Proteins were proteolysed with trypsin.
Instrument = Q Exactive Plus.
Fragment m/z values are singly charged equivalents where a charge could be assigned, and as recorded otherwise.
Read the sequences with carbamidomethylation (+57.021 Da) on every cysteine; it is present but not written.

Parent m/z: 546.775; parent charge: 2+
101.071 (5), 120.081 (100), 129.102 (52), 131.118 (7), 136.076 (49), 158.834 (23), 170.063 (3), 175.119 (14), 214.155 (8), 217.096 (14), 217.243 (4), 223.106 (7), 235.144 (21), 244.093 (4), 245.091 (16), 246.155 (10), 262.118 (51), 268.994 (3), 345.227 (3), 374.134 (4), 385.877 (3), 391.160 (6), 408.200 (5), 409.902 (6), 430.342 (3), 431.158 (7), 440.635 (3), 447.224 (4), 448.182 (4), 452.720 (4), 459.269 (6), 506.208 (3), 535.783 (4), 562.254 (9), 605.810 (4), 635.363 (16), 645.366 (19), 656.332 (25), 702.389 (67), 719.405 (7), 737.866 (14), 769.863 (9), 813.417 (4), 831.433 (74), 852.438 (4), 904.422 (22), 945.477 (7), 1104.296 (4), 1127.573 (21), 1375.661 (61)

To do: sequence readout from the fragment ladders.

The precursor is at m/z 546.775, its charge is 2+, and its neutral mass is 1091.535 Da.

From the C-terminus, the y series, with water plus one proton (19.018) as its origin:
y1 175.119: +156.101 = R
y3 345.227: +170.108 = a mass that would fit A + V, or G + L/I
y4 459.269: +114.042 = N
y ion 645.366: +186.097 = a mass that would fit W, or S + V
y ion 702.389: +57.023 = G
y ion 831.433: +129.044 = E
y ion 945.477: +114.044 = N
From the last y ion to the whole peptide (MH+): 147.07 = F

Take a proton (1.007) as the start and read the b series from the N-terminus:
b2 262.118: +261.111 = a mass that would fit F + N
b3 391.160: +129.042 = E
b4 448.182: +57.022 = G

Reading, N- to C-terminus: FNEG<gap 186.097>N<gap 170.108>R (unresolved stretches are given as masses).

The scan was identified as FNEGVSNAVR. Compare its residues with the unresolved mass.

186.097 Da is VS, whose residues add up to 186.100.
170.108 Da is AV, whose residues add up to 170.106.
Peptide mass: 1091.536 Da (calculated).

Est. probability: 0.99
Identified fragments: 120.081 is immonium F, 175.119 is y1, 244.093 is int(NE), 245.091 is b2-NH3, 262.118 is b2, 345.227 is y3, 374.134 is b3-NH3, 391.160 is b3, 431.158 is b4-NH3, 448.182 is b4, 459.269 is y4, 645.366 is y6, 702.389 is y7, 813.417 is y8-H2O, 831.433 is y8, 945.477 is y9